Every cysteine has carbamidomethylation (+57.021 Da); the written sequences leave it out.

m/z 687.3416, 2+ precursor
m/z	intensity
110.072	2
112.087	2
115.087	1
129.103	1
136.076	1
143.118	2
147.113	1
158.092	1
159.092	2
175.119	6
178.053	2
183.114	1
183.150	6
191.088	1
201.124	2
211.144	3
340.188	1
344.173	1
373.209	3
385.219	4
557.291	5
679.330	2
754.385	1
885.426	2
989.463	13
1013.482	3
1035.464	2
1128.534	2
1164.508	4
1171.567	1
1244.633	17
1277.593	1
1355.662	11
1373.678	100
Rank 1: EVRPSNAMQWR, probability 99%
Formula: C58H92N20O17S; Mass error: +1.2 ppm; Explained intensity: 75%; Bond coverage: 6 of 10; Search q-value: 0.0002; Protein's organism: Streptomyces rimosus; Observed mass: 1372.669 Da; Stretches of unproven order: V2-R3, P4-A7
Peak assignments: 1373.678 = prec; 1244.633 = y(10); 989.463 = y(8); 175.119 = y(1); 385.219 = b(3); 1013.482 = b(9); 1128.534 = y(9)-17; 201.124 = a(2); 159.092 = imm. W; 885.426 = b(8); 112.087 = imm. R-17; 754.385 = b(7); 158.092 = y(1)-17; 344.173 = y(2)-17

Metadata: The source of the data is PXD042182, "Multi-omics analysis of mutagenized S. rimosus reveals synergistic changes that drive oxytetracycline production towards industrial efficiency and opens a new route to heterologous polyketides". The sample is from Streptomyces rimosus subsp. rimosus. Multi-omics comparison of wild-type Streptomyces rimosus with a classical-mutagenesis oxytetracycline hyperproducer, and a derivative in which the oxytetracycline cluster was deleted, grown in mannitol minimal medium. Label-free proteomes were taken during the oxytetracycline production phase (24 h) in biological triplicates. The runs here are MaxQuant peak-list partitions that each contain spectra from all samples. Glass-bead lysis in ammonium bicarbonate, trifluoroethanol, DTT/iodoacetamide, trypsin digestion, SepPak cleanup; nanoLC C18 67 min gradient on Q Exactive Plus, data-dependent top 10 HCD; MaxQuant label-free quantification. Experimental condition: material: cells. Proteins were subjected to digestion with trypsin. Note that fragments of known charge are reported as if singly charged.